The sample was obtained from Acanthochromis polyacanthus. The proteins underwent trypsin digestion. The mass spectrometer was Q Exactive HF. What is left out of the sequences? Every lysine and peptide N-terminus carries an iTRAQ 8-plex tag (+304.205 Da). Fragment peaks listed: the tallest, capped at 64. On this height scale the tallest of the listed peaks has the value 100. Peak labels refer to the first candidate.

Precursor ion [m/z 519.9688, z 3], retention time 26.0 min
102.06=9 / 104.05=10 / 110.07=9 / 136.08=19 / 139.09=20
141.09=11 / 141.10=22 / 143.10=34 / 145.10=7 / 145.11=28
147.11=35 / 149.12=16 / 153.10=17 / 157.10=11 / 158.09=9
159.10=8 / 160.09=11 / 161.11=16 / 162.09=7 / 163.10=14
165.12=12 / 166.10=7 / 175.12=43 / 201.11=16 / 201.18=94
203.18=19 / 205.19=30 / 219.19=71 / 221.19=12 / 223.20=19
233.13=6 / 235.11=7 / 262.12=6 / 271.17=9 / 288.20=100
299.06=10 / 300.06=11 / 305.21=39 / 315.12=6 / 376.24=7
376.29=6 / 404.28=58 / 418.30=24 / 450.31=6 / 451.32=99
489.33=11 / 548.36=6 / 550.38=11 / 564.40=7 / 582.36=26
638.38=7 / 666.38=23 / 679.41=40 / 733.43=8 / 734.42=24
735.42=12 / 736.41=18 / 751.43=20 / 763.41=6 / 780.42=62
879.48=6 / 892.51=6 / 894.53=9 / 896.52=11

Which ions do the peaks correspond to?
imm(M) = 104.05; whole tag = 305.21; a1 = 376.29; b1 = 404.28; y1 = 451.32; y2 = 582.36; a3 = 638.38; b3 = 666.38; y3 = 679.41; b4 = 780.42; b5 = 879.48

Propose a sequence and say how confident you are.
{"VDFNVPMK": "confident, 99%"}